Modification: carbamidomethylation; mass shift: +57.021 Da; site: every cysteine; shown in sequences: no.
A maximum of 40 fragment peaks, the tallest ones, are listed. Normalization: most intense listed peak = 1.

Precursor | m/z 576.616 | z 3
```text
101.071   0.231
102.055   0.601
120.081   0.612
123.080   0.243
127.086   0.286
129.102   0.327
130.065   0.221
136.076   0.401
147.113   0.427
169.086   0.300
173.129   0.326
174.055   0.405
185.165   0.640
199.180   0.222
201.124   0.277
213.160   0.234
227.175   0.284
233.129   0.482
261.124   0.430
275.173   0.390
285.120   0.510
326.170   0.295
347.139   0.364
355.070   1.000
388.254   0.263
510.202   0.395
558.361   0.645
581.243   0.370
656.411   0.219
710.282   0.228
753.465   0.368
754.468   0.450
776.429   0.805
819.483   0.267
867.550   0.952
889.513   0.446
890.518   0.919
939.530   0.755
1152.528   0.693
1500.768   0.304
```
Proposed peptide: M(ox)AQYAEELW(diox)GLLQK - strong, 90%
Molecular formula: C77H118N18O25S | Explained intensity: 34% | Bonds covered: 10 of 13 | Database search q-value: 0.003 | Neutral mass: 1726.826 Da | Order not fixed by the main ion series: M1-Q3, G10-L11
Assignments: 101.071 Imm-Q | 102.055 Imm-E | 129.102 y1-H2O | 136.076 Imm-Y | 147.113 y1 | 275.173 y2 | 347.139 b3 | 388.254 y3 | 510.202 b4 | 558.361 y5 | 581.243 b5 | 710.282 b6 | 776.429 y6 | 889.513 y7

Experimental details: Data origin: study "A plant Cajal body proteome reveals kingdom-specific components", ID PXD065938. Sample organism: Nicotiana benthamiana. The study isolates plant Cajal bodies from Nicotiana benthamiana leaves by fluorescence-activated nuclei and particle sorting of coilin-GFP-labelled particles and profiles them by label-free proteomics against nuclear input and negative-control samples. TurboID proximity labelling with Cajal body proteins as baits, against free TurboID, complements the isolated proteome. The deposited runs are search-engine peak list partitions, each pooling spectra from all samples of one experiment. Sample details: material: leaf nuclear fractions and isolated Cajal bodies; extract: fluorescence-activated sorted nuclei and particles, crosslink reversed; method: label-free, Orbitrap Exploris 480, top20 HCD; pooled peak list. The enzyme used for digestion was trypsin. The software merged each recognised isotope cluster into one peak at charge 1.